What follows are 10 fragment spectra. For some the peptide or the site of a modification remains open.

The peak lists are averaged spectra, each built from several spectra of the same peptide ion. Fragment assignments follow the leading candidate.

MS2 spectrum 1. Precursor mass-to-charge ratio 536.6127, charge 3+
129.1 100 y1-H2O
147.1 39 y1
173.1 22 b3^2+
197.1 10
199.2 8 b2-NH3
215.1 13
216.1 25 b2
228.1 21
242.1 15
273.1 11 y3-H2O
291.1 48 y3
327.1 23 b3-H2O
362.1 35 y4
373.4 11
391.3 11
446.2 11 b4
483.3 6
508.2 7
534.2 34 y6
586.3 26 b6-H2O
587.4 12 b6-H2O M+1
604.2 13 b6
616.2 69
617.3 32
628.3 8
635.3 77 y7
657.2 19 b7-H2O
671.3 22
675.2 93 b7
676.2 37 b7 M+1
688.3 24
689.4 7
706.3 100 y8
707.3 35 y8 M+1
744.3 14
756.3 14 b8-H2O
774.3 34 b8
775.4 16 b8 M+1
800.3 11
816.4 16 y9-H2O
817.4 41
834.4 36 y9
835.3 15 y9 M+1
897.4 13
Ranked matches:
  SKETASAVQATATASGK [99%]
Calculated mass: 1606.8162 Da; Intensity explained: 73%

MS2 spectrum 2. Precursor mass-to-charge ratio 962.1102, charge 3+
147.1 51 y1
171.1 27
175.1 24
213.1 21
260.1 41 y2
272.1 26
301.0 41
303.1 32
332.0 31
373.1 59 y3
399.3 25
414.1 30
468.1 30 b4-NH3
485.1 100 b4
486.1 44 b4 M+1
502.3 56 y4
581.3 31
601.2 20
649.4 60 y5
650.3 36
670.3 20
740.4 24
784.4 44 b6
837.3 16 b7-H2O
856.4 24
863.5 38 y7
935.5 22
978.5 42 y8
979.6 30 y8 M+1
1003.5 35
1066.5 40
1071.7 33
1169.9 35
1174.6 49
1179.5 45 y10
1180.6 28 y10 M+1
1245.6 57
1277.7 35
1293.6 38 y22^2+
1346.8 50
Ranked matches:
  SPNWIWADTDDTSTN(deam)NSDTLFELIK [45%]
  SPN(deam)WIWADTDDTSTNNSDTLFELIK [30%]
  SPNWIWADTDDTSTNN(deam)SDTLFELIK [25%]
The site of the modification is ambiguous.

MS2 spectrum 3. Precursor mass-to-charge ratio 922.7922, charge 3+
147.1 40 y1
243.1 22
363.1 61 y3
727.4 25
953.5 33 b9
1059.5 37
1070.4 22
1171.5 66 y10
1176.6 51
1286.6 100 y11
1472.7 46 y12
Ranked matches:
  SVTLHDDGKVELWDLSSNFFLSEK [90%]
Calculated mass: 2765.3548 Da; Intensity explained: 69%

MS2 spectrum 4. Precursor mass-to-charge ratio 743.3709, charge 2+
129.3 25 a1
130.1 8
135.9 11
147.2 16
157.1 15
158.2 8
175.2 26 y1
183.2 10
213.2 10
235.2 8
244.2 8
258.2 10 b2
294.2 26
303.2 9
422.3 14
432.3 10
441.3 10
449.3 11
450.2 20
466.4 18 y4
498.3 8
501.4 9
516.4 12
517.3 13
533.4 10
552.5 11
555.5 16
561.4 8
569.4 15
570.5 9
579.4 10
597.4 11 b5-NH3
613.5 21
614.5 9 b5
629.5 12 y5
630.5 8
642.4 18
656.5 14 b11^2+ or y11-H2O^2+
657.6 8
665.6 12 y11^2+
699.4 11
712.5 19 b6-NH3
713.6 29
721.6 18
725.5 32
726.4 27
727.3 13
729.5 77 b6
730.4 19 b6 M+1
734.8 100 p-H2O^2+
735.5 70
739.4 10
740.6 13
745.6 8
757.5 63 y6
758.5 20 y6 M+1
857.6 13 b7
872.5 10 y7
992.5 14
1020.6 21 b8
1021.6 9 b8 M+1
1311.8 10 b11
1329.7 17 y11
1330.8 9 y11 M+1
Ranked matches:
  RTLGWDQYPHGR [99%]
Calculated mass: 1484.7273 Da; Intensity explained: 46%; Species: Zea mays

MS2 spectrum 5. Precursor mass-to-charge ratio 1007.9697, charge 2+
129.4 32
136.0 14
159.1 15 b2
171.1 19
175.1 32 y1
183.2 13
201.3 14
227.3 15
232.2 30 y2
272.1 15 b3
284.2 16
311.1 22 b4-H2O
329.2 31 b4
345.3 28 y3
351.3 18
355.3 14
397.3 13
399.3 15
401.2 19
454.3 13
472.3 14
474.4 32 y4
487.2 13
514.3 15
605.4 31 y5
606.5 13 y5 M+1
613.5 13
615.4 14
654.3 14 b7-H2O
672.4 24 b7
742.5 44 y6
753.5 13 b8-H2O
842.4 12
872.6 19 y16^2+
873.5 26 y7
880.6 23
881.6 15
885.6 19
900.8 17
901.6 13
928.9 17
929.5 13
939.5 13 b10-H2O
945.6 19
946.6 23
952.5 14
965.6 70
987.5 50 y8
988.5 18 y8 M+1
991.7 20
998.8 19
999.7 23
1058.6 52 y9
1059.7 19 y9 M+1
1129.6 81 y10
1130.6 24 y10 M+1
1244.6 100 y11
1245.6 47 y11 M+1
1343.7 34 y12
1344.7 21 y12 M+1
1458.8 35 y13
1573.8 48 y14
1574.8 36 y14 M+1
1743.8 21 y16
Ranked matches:
  SALGLDDVDAANMHMEIGR [99%]
Calculated mass: 2013.9248 Da; Intensity explained: 62%

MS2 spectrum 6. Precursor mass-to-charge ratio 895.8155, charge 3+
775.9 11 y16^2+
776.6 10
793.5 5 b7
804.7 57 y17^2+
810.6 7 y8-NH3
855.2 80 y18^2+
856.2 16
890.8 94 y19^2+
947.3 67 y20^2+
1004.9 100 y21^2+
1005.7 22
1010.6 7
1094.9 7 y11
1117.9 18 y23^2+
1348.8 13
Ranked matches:
  SYSNLLDLATGAADQAPAVAALGALRR [90%]
Calculated mass: 2684.4246 Da; Intensity explained: 87%

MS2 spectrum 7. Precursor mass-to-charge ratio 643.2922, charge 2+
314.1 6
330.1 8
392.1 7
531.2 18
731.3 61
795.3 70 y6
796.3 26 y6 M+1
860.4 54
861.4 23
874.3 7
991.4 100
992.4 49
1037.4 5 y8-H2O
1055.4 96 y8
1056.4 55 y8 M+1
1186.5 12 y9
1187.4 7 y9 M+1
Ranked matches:
  VMMESLM(ox)C(cam)LR [90%]
Calculated mass: 1284.5699 Da; Intensity explained: 45%

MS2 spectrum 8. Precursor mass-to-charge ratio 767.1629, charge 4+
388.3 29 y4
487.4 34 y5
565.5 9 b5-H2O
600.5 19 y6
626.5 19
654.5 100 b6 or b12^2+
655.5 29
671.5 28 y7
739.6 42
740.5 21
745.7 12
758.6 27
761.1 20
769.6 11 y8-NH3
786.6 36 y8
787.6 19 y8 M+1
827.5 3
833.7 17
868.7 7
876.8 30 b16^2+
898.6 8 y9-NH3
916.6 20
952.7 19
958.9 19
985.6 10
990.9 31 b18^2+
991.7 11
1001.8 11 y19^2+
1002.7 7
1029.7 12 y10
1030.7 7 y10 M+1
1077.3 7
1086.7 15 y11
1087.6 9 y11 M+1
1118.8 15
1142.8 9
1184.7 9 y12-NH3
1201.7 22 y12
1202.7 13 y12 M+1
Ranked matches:
  RPIESALPSISRPIM(ox)SLDGNEDAIVGALK [90%]
Calculated mass: 3064.6227 Da; Intensity explained: 59%

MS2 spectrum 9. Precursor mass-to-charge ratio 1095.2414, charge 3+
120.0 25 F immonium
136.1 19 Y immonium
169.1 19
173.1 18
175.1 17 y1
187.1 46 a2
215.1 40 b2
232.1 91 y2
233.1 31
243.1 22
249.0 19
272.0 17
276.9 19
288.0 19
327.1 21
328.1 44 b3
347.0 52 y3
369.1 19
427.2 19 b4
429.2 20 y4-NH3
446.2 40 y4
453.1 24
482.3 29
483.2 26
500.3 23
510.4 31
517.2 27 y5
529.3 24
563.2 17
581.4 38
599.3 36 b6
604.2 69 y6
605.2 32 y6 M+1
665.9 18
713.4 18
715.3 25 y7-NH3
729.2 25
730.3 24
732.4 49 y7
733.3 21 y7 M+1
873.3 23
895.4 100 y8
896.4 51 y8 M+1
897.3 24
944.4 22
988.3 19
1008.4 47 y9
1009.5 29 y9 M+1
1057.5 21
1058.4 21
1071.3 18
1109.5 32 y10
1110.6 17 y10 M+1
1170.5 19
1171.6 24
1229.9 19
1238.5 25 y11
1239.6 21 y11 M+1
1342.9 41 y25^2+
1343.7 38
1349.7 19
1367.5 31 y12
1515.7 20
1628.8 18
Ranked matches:
  TLLVTAPGLGQ(deam)YISGAILFEETLYQSAVDGR [55%]
  TLLVTAPGLGQYISGAILFEETLYQ(deam)SAVDGR [45%]
The site of the modification is ambiguous.

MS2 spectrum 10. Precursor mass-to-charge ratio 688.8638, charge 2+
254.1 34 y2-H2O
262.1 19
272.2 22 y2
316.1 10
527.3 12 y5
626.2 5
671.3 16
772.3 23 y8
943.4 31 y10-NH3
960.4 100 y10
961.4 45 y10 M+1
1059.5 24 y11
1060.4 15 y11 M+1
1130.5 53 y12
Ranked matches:
  VM(ox)AVSTGSTGVVPR [90%]
Calculated mass: 1375.7130 Da; Intensity explained: 88%; Species: Zea mays

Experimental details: The origin of the sample is Zea mays. The peptide ions were fragmented by HCD. Fragment tolerance: 0.5 m/z.